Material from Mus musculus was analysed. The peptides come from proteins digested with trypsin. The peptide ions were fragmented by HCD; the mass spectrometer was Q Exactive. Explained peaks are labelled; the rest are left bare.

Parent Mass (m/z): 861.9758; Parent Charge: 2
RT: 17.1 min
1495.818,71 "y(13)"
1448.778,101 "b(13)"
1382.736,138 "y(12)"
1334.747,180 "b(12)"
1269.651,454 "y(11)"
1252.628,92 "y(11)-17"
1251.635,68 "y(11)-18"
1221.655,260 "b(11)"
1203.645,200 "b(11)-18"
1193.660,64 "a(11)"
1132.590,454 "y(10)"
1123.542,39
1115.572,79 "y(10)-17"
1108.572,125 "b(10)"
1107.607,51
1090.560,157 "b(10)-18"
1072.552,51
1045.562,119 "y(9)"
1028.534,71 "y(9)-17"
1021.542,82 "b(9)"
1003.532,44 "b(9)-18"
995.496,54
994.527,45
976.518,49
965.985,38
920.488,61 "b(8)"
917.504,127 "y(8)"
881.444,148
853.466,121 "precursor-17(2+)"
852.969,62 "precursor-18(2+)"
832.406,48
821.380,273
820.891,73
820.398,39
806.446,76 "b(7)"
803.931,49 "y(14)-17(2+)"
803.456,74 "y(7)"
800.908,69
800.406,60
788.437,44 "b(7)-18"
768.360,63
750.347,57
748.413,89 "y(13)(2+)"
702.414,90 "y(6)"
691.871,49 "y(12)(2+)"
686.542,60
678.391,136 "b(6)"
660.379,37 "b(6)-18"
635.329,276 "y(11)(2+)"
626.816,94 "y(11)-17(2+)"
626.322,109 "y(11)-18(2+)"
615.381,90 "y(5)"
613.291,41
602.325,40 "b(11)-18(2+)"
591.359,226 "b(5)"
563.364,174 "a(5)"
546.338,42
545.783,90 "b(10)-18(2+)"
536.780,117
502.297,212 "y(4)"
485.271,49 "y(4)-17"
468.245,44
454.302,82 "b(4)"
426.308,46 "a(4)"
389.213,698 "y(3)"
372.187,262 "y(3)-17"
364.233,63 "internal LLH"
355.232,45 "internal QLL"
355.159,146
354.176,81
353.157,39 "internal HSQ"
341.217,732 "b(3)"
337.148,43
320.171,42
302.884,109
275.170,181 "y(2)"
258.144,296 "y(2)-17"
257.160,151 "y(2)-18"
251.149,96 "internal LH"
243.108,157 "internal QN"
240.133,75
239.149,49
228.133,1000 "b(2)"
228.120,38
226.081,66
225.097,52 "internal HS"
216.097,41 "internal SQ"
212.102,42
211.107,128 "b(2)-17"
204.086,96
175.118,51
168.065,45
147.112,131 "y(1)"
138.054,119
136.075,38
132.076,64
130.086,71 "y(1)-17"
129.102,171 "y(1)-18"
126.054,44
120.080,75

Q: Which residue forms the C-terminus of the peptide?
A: Lysine (K)

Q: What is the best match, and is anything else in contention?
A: VQLLHSQNTSLINQK
Chance of being right: 99%

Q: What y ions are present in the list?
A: y1, y2, y3, y4, y5, y6, y7, y8, y9, y10, y11, y12 and y13.

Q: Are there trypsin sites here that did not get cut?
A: Zero.

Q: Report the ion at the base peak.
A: That's b(2) at m/z 228.133, in other words the first 2 residues (VQ), charge 1+.

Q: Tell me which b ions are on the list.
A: b2, b3, b4, b5, b6, b7, b8, b9, b10, b11, b12 and b13.